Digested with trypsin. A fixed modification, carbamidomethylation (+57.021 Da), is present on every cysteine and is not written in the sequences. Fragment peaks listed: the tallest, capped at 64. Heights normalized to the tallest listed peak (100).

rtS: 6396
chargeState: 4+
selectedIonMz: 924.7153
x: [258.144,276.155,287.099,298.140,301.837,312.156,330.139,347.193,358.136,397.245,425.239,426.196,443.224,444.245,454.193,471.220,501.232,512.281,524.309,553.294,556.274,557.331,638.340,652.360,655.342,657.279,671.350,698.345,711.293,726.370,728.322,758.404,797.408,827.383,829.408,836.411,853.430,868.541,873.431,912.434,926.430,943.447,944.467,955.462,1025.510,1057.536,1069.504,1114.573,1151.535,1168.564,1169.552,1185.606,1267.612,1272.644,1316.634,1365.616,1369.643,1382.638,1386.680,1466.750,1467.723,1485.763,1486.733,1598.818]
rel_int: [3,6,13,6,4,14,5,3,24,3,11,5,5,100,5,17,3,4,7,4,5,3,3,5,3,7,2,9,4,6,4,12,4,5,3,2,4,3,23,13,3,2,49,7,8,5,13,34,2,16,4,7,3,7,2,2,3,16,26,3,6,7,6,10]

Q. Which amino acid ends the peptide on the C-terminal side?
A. K = lysine.

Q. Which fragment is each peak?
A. y2 = 276.16; y3 = 347.19; y4 = 444.25; y5 = 557.33; y7 = 758.40; y8 = 873.43; y9 = 944.47; y10 = 1057.54; y11 = 1114.57; y12 = 1185.61; y13 = 1272.64; y14 = 1386.68; y15 = 1485.76; y16 = 1598.82; b3 = 287.10; b4 = 358.14; b5 = 471.22; b7 = 657.28; b8 = 728.32; b9 = 827.38; b10 = 955.46; b11 = 1069.50; b12 = 1168.56; b13 = 1267.61; b14 = 1382.64; y2-18 = 258.14; y14-17 = 1369.64; y15-18 = 1467.72; b5-17 = 454.19; b8-17 = 711.29; b12-17 = 1151.54; b14-17 = 1365.62; a4 = 330.14; a5 = 443.22; internal PAE = 298.14; internal PDV = 312.16; internal PDVL = 425.24; internal PDVLV = 524.31

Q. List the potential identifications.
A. {"DGNAIN[+0.9840]AAVQNVVDLYGAPDVLVNSAGIADSNIPAEK": "strong"}

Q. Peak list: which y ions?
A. y2, y3, y4, y5, y7, y8, y9, y10, y11, y12, y13, y14, y15 and y16.

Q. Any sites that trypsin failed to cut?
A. None present.

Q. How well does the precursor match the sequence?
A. Against the calculated m/z of 924.7154, the error is -0.1 ppm.

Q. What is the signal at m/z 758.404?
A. The peak at m/z 758.404 belongs to y7, i.e. the last 7 residues (SNIPAEK), charge 1+.